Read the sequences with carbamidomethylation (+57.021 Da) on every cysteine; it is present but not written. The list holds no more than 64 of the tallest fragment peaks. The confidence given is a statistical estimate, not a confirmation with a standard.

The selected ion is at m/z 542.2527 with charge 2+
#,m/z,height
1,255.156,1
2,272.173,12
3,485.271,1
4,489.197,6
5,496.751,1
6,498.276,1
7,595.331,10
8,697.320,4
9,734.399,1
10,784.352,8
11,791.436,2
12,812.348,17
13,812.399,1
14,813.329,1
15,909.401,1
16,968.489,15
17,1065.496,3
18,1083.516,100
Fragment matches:
* 1083.516 = p
* 812.348 = b7
* 968.489 = y8
* 272.173 = y2
* 595.331 = y5
* 784.352 = a7
* 489.197 = b4
* 791.436 = y7-NH3
* 734.399 = y6-NH3
* 909.401 = b8
* 498.276 = y4
Candidates:
- DCGRPPEPR: 0.99
Modified residues: only the fixed ones; Elemental formula: C43H70N16O15S; Calculated mass: 1082.4927 Da; Precursor mass error: -1.7 ppm; Matched intensity: 93%; Observed mass: 1082.491 Da; Residues the ladder does not order: C2-R4, P6-E7

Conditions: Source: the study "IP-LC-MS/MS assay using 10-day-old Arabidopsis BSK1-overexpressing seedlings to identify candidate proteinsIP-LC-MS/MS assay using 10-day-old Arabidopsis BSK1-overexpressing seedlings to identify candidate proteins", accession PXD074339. The biological source of the sample is Arabidopsis thaliana. Experimental condition: material: seedlings; time: 10 days; extract: anti-GFP immunoprecipitation. Proteins were cut into peptides with trypsin. Fragmentation by CID; spectra measured on timsTOF Pro.